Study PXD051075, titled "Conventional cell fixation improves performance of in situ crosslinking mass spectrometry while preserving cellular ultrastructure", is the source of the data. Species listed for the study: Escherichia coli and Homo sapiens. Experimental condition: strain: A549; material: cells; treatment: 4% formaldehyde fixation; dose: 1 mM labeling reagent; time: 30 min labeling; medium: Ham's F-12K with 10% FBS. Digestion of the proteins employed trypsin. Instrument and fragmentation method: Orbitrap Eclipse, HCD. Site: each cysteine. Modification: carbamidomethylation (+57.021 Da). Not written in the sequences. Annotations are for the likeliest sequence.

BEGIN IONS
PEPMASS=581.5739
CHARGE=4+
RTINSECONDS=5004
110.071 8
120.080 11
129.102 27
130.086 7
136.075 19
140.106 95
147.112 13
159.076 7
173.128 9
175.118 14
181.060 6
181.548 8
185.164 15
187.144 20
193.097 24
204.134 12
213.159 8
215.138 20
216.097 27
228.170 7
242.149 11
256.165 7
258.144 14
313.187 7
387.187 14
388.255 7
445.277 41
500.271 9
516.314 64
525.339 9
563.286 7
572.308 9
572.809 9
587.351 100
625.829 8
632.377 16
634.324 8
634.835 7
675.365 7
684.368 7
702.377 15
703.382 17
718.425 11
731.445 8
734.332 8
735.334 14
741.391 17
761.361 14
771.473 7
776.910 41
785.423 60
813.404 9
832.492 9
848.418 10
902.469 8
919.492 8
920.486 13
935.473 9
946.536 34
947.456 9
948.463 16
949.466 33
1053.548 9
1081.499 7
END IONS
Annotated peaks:
147.112 y1 +K
204.134 y2 +G
388.255 y3 +K[Propionyl]
445.277 y4 +G
516.314 y5 +A
587.351 y6 +A
771.473 y7 +K[Propionyl]
159.076 b2 +TG
258.144 b3 +V
387.187 b4 +E
500.271 b5 +L
634.835 b12++
684.368 b13++ +V
741.391 b14++ +N
776.910 b15++ +A
129.102 y1-H2O
130.086 y1-NH3
625.829 b12-H2O++
675.365 b13-H2O++
313.187 int(AGK[Propionyl])
110.071 H immonium
120.080 F immonium
Assignment: TGVELGKPTHFTVNAK[Propionyl]AAGK[Propionyl]GK
Conf.: very likely
Mods: propionylation on K16 and propionylation on K20
Measured neutral mass: 2322.266 Da